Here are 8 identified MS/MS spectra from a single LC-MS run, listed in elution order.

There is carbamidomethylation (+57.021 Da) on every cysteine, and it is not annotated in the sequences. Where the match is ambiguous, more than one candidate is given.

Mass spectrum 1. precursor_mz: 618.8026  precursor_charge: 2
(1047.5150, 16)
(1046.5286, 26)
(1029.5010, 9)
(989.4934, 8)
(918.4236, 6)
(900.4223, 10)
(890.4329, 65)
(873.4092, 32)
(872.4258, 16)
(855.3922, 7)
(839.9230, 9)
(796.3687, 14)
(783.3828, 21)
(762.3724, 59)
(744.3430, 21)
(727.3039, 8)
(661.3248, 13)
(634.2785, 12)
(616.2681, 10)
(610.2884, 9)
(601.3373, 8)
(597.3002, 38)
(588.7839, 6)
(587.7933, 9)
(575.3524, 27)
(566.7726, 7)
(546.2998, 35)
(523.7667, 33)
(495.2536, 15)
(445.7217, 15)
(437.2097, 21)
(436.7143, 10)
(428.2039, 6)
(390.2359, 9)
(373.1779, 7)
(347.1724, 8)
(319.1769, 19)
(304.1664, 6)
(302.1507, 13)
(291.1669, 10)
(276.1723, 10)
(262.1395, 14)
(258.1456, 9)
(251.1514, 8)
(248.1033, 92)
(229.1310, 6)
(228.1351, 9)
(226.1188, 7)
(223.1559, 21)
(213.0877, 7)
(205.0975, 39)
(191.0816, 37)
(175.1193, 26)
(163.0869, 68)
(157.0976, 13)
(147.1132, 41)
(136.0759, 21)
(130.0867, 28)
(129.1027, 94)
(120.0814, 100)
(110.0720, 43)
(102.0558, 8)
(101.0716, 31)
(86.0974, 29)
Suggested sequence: (carb)-FGVQTDRQDK
Probability: 99%
Peak identities:
101.0716: Imm-Q
120.0814: Imm-F
129.1027: y1-18
130.0867: y1-17
147.1132: y1
157.0976: internal GV
163.0869: a1
191.0816: b1
228.1351: internal VQ
248.1033: b2
262.1395: y2
319.1769: a3
347.1724: b3
373.1779: y3-17
436.7143: y7-18(2+)
437.2097: y7-17(2+)
445.7217: y7(2+)
495.2536: y8(2+)
523.7667: y9(2+)
546.2998: y4
610.2884: precursor-17(2+)
661.3248: y5
762.3724: y6
872.4258: y7-18
873.4092: y7-17
890.4329: y7
989.4934: y8
1029.5010: y9-17
1046.5286: y9

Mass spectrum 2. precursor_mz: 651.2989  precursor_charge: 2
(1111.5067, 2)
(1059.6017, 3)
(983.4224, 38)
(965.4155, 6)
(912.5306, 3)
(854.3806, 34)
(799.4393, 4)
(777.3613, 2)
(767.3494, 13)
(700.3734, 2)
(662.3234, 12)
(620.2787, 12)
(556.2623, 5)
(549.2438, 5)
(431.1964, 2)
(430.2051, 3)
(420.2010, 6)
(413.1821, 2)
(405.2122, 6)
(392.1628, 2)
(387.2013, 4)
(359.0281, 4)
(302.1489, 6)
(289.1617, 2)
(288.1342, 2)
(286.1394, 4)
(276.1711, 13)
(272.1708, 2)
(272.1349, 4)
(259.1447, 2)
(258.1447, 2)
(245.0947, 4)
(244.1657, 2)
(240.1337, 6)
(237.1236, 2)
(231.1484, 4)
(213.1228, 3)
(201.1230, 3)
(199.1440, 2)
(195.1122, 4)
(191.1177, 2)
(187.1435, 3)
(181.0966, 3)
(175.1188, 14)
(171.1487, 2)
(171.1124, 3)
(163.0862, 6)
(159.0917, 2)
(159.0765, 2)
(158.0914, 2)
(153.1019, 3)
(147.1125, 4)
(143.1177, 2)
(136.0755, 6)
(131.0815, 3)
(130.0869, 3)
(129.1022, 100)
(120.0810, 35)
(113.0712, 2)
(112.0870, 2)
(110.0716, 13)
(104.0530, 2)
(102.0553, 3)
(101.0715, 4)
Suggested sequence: (carb)-FKESFAEMNR
Probability: 99%
Peak identities:
102.0553: Imm-E
104.0530: Imm-M
112.0870: Imm-R-17
120.0810: Imm-F
158.0914: y1-17
163.0862: a1
175.1188: y1
240.1337: internal KE-18
258.1447: internal KE
272.1349: y2-17
289.1617: y2
302.1489: b2-17
420.2010: y3
430.2051: b3-18
431.1964: b3-17
549.2438: y4
556.2623: y9(2+)
620.2787: y5
767.3494: y6
854.3806: y7
965.4155: y8-18
983.4224: y8

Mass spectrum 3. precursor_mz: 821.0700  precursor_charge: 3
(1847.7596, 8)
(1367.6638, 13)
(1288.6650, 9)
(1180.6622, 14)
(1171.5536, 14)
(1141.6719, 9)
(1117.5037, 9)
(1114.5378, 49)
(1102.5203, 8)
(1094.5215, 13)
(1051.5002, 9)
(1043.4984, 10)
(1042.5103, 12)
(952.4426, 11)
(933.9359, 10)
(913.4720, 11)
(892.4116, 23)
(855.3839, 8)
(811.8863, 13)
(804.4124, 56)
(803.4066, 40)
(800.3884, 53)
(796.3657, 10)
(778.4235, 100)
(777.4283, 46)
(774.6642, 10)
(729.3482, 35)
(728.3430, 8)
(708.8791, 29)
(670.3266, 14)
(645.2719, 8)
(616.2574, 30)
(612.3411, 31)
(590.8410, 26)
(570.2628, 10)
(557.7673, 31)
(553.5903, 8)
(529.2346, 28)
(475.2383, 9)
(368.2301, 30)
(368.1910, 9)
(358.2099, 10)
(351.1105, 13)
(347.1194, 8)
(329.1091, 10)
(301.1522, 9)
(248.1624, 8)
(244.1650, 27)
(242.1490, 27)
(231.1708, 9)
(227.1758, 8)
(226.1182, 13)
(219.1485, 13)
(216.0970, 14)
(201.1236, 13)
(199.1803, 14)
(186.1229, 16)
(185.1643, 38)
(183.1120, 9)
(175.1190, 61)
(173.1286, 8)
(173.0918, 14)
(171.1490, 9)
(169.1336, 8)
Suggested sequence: (carb)-VVGSVGQHTGEPVEELALSHCGR
Probability: 90%
Peak identities:
175.1190: y1
242.1490: b2
301.1522: internal GSVG
368.1910: b4-18
529.2346: y4
616.2574: y5
729.3482: y6
800.3884: y7
913.4720: y8
1042.5103: y9
1094.5215: b11
1171.5536: y10
1367.6638: y12

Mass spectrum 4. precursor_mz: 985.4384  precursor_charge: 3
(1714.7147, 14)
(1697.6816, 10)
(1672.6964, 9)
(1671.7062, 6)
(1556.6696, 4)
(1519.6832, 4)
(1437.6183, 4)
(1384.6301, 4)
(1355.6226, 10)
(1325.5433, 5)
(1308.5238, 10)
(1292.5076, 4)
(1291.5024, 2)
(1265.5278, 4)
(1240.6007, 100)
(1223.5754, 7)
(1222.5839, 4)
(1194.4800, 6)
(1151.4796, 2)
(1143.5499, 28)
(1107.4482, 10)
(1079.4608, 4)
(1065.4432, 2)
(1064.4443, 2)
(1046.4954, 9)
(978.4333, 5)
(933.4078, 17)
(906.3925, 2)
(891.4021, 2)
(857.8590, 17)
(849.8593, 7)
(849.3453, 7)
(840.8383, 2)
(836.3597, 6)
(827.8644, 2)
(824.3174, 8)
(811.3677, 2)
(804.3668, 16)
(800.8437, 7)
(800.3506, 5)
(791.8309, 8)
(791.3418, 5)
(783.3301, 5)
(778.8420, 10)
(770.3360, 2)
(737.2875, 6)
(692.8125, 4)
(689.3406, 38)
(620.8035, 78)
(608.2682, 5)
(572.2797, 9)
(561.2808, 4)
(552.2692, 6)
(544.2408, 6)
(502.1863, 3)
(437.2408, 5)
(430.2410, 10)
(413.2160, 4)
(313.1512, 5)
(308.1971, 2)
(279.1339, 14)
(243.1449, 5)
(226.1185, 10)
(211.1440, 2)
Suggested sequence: (carb)-DGDSYRSPWSNKYDPPLEDGAMPSAR
Probability: 99%
Peak identities:
211.1440: internal PL
243.1449: internal NK
308.1971: internal PPL
413.2160: y4-17
430.2410: y4
437.2408: internal PPLE
552.2692: internal PPLED
561.2808: y5
572.2797: y11(2+)
620.8035: y12(2+)
689.3406: y7
737.2875: b6
791.3418: b13-18(2+)
791.8309: b13-17(2+)
800.3506: b13(2+)
804.3668: y8
824.3174: b7
849.3453: b14-17(2+)
857.8590: b14(2+)
906.3925: b15(2+)
933.4078: y9
1046.4954: y10
1079.4608: a9
1107.4482: b9
1143.5499: y11
1194.4800: b10
1222.5839: y12-18
1223.5754: y12-17
1240.6007: y12
1291.5024: b11-17
1308.5238: b11
1355.6226: y13
1697.6816: b14-17
1714.7147: b14

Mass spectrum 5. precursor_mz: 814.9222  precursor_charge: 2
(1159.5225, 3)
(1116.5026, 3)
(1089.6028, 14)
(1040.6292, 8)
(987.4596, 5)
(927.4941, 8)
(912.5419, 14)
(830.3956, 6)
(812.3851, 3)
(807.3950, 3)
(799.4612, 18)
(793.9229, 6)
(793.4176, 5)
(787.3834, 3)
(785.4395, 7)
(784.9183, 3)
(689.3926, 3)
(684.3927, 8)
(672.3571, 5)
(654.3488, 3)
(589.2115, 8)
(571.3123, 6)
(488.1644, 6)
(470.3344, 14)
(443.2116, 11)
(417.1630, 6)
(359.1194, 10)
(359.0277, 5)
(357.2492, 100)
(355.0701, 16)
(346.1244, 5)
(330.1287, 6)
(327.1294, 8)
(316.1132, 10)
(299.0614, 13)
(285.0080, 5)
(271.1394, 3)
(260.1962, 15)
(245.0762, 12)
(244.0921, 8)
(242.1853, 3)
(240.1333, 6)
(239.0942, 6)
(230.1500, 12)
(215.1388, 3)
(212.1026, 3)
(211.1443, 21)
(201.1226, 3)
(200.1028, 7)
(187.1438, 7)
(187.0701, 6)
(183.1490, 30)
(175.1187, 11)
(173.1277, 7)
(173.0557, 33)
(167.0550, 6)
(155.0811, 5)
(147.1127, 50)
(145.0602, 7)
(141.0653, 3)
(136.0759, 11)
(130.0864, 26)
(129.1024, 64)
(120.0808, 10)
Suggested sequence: (carb)-EADETKLAEEIPLK
Probability: 99%
Peak identities:
129.1024: y1-18
130.0864: y1-17
145.0602: a1
147.1127: y1
173.0557: b1
183.1490: internal IP-28
187.0701: internal AD
211.1443: internal IP
230.1500: internal TK
242.1853: y2-18
244.0921: b2
245.0762: internal DE
260.1962: y2
316.1132: internal ADE
330.1287: internal AEE
346.1244: internal DET
357.2492: y3
359.1194: b3
417.1630: internal ADET
443.2116: internal LAEE
470.3344: y4
488.1644: b4
589.2115: b5
799.4612: y7
812.3851: b7-18
830.3956: b7
912.5419: y8
1040.6292: y9
1159.5225: b10

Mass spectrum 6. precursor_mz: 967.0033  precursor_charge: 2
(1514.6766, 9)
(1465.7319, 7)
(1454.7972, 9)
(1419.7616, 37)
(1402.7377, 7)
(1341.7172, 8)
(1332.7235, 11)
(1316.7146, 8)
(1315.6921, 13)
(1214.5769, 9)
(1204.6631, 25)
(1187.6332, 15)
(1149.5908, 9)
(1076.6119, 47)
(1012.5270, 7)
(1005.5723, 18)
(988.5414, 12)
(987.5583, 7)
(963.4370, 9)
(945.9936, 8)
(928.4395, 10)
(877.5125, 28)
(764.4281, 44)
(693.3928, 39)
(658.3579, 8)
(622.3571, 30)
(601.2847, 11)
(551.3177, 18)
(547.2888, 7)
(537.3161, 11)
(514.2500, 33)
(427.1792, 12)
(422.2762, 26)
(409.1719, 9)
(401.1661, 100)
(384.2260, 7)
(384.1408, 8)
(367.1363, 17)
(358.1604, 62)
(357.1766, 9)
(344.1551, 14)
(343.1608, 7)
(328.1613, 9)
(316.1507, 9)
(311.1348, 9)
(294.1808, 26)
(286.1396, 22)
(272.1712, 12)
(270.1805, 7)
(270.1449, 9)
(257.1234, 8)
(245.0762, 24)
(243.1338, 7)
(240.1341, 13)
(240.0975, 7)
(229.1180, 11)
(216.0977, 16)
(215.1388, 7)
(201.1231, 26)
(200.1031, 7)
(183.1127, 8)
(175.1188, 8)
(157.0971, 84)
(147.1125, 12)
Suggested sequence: (carb)-IEDLSQQAQLAAAEKFK
Probability: 99%
Peak identities:
147.1125: y1
157.0971: b1
183.1127: internal LS-18
200.1031: internal QA
201.1231: internal LS
216.0977: internal SQ
229.1180: internal DL
245.0762: internal ED
257.1234: internal QQ
286.1396: b2
294.1808: y2
316.1507: internal DLS
328.1613: internal QQA
343.1608: internal AAAE
344.1551: internal SQQ
358.1604: internal EDL
384.2260: internal AQLA
401.1661: b3
422.2762: y3
514.2500: b4
551.3177: y4
601.2847: b5
622.3571: y5
658.3579: y12-17(2+)
693.3928: y6
764.4281: y7
877.5125: y8
928.4395: b8
987.5583: y9-18
988.5414: y9-17
1005.5723: y9
1076.6119: y10
1187.6332: y11-17
1204.6631: y11
1315.6921: y12-17
1332.7235: y12
1402.7377: y13-17
1419.7616: y13

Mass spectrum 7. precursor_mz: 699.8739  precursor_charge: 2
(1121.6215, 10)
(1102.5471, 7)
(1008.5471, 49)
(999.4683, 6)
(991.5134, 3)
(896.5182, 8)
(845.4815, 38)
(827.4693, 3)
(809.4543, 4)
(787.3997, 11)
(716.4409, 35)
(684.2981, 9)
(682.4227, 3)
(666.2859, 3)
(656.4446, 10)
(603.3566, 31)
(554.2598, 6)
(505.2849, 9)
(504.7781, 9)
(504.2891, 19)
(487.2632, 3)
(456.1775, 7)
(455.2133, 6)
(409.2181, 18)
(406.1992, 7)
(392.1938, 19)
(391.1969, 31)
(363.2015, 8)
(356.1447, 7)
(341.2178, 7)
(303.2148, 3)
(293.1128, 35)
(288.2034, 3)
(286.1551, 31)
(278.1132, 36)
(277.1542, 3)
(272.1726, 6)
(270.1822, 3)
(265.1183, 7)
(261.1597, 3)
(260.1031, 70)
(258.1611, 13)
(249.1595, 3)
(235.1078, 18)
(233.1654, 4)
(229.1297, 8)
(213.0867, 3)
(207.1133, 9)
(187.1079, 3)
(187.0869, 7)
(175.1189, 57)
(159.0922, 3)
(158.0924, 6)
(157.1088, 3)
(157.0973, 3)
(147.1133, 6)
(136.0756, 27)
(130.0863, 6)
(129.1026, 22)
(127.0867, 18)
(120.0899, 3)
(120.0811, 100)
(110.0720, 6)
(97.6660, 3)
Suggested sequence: (carb)-SFLYEIVSNKR
Probability: 99%
Peak identities:
120.0811: Imm-F
136.0756: Imm-Y
157.1088: y1-18
158.0924: y1-17
175.1189: y1
187.1079: internal VS
233.1654: internal FL-28
249.1595: internal LY-28
260.1031: b2-18
261.1597: internal FL
265.1183: internal YE-28
277.1542: internal LY
278.1132: b2
293.1128: internal YE
303.2148: y2
363.2015: a3
391.1969: b3
406.1992: internal LYE
487.2632: y4-17
504.2891: y4
504.7781: y8(2+)
554.2598: b4
603.3566: y5
716.4409: y6
827.4693: y7-18
845.4815: y7
991.5134: y8-17
1008.5471: y8
1121.6215: y9

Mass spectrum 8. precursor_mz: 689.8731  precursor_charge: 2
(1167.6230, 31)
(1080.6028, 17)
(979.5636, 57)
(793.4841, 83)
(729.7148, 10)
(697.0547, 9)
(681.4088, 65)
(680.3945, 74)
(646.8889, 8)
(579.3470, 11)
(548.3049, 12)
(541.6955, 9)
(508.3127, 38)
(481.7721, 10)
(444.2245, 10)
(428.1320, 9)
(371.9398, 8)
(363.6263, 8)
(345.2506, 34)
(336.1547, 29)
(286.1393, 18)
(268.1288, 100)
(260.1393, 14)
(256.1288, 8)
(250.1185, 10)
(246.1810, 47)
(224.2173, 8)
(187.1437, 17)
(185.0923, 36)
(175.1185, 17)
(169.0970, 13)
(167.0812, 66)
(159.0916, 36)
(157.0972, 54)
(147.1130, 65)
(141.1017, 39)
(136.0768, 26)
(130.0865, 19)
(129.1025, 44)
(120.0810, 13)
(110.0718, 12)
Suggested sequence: (carb)-APSTWLTAYVVK
Probability: 99%
Peak identities:
129.1025: y1-18
130.0865: y1-17
136.0768: Imm-Y
147.1130: y1
157.0972: internal PS-28
159.0916: Imm-W
167.0812: internal PS-18
185.0923: internal PS
246.1810: y2
268.1288: internal PST-18
286.1393: internal PST
336.1547: internal TAY
345.2506: y3
481.7721: y8-17(2+)
508.3127: y4
579.3470: y5
680.3945: y6
793.4841: y7
979.5636: y8
1080.6028: y9
1167.6230: y10

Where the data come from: This one is from Homo sapiens. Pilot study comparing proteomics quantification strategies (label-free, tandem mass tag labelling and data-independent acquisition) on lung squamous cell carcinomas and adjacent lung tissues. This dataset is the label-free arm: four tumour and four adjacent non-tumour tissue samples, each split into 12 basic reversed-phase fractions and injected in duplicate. Conditions of this sample: material: lung tissue; clinical group: lung squamous cell carcinoma tumor; method: label-free LC-MS/MS, Q Exactive, basic reversed-phase fractionation; fraction: bRPLC fraction 01. Digestion protease: trypsin. The experiment used HCD for fragmentation.